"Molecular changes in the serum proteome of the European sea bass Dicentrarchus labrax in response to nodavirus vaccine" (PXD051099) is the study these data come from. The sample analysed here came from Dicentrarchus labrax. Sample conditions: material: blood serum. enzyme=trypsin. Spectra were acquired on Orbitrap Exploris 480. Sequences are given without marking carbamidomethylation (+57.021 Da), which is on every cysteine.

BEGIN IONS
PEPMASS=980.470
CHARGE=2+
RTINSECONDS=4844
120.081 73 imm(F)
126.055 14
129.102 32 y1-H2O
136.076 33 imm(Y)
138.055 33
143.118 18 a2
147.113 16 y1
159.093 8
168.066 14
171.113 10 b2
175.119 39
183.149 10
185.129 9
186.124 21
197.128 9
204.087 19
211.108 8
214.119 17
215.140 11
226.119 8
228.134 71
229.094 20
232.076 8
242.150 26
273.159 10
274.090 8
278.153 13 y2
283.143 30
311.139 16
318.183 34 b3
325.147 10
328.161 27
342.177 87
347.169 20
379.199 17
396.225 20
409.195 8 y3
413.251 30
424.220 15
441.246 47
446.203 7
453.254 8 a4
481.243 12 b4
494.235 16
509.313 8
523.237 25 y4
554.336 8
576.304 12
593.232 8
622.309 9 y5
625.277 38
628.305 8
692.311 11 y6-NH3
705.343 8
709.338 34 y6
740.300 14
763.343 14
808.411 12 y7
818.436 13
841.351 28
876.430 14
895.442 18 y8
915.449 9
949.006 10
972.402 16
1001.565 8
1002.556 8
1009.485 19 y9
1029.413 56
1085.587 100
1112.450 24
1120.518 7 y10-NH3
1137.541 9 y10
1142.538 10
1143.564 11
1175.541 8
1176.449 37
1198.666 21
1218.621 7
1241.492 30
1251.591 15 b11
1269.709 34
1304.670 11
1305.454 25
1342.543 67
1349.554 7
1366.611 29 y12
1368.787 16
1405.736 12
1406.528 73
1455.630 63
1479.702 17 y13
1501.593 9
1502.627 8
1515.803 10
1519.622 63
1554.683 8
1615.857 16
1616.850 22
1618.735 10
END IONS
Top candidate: GIFYLDNQNSVSVNMMK, probability 0.99
PTMs: none
Explained intensity: 21%
Bond coverage: 14 of 16
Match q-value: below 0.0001
Species: Dicentrarchus labrax
Precursor neutral mass: 1958.925 Da
Likely co-fragmented peptide: LNNVLTEM[+15.9949]GMTDMFGDR (2+, m/z 980.43): 175.119 [y1], 228.134 [b2], 342.177 [b3], 347.169 [y3], 441.246 [b4], 494.235 [y4], 625.277 [y5], 740.300 [y6], 841.351 [y7], 1029.413 [y9], 1176.449 [y10], 1519.622 [y13]